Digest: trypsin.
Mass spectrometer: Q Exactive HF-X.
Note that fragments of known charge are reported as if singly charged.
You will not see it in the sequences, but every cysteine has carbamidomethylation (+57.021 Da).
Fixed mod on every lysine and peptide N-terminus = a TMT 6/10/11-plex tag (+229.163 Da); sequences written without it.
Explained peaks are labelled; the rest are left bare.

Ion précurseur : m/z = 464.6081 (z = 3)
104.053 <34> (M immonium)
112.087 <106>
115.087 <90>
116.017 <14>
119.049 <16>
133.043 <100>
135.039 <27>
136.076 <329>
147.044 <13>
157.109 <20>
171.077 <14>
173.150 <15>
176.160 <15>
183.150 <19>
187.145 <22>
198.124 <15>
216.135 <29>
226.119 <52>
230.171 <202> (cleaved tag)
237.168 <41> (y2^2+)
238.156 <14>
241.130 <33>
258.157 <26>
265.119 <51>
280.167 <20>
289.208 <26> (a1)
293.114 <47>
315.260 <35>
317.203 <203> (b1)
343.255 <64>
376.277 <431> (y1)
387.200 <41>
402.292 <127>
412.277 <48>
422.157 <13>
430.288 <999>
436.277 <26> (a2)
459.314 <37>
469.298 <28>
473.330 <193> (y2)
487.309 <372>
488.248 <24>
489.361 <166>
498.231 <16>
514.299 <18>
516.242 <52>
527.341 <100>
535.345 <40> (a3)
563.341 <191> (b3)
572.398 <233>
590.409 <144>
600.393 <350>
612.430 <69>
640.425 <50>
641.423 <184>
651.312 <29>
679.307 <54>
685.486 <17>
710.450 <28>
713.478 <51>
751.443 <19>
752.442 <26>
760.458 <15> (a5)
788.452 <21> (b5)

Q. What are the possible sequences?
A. SFVPQMPK, 0.95

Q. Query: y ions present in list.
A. y1 and y2.

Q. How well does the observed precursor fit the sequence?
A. The error is -1.7 ppm, given a calculated m/z of 464.6089.

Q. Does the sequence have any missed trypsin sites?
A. No, none.